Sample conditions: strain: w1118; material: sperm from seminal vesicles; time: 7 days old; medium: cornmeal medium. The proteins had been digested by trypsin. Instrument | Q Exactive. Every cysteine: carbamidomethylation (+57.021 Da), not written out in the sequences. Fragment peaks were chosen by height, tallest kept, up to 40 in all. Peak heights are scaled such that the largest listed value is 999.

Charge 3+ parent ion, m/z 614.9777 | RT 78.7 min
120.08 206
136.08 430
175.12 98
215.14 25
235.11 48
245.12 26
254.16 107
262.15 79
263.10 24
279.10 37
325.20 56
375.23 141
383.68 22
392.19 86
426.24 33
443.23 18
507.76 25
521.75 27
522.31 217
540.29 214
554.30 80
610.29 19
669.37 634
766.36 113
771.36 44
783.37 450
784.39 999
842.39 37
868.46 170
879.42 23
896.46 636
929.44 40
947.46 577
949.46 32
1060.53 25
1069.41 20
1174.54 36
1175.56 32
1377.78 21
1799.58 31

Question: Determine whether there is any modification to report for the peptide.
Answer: No, none.

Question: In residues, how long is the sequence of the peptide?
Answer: 15 residues in total.

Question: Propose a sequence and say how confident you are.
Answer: {"RPATQDNLYDFFISR": "99%"}

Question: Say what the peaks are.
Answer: imm. F at 120.08; imm. Y at 136.08; y1 at 175.12; internal DF-CO at 235.11; y2-NH3 at 245.12; b2 at 254.16; y2 at 262.15; internal DF at 263.10; internal YD at 279.10; b3 at 325.20; y3 at 375.23; b7-NH3^2 at 383.68; b7^2 at 392.19; b4 at 426.24; b9-NH3^2 at 521.75; y4 at 522.31; b5 at 554.30; y5 at 669.37; b7-NH3 at 766.36; b7 at 783.37; y6 at 784.39; a8 at 868.46; b8-NH3 at 879.42; b8 at 896.46; y7-H2O at 929.44; y7 at 947.46; y8 at 1060.53; b10 at 1174.54

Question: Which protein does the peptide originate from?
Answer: Male fertility factor kl3 (kl-3, A8Y5B7), residues 3026 to 3040.